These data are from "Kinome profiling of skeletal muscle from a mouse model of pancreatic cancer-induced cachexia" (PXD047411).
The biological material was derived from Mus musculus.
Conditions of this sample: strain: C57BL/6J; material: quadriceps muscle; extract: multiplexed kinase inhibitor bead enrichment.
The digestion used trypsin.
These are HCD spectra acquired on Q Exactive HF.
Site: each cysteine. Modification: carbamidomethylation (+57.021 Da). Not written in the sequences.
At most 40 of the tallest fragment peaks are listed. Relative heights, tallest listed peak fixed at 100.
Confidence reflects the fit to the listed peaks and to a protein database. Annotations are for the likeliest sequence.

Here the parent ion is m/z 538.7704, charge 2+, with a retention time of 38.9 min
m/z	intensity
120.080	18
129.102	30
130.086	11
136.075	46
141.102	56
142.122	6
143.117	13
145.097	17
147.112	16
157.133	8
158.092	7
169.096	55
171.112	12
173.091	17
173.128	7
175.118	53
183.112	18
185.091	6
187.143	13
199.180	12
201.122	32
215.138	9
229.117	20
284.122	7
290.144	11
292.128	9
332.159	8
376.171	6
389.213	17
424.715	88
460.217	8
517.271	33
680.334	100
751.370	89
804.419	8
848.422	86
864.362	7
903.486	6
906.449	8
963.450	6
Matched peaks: 175.12 y1 | 290.14 y2 | 389.21 y3 | 517.27 y4 | 680.33 y5 | 751.37 y6 | 848.42 y7 | 424.72 y7++ | 963.45 y8 | 229.12 b2 | 158.09 y1-NH3 | 332.16 y5-NH3++ | 201.12 a2 | 141.10 int. PA-CO | 169.10 int. PA | 284.12 int. DPA | 292.13 int. YQ | 460.22 int. PAYQ | 136.08 immonium Y
Call: LDPAYQVDR (confident, 99%)
Chemical formula: C47H73N13O16 | Monoisotopic mass: 1075.5298 Da | Precursor mass error: -3.3 ppm | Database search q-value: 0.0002 | From protein: Myosin-binding protein C, fast-type (Mybpc2, Q5XKE0) | Location: 257-265 | Measured neutral mass: 1075.526 Da | Stretches of unproven order: none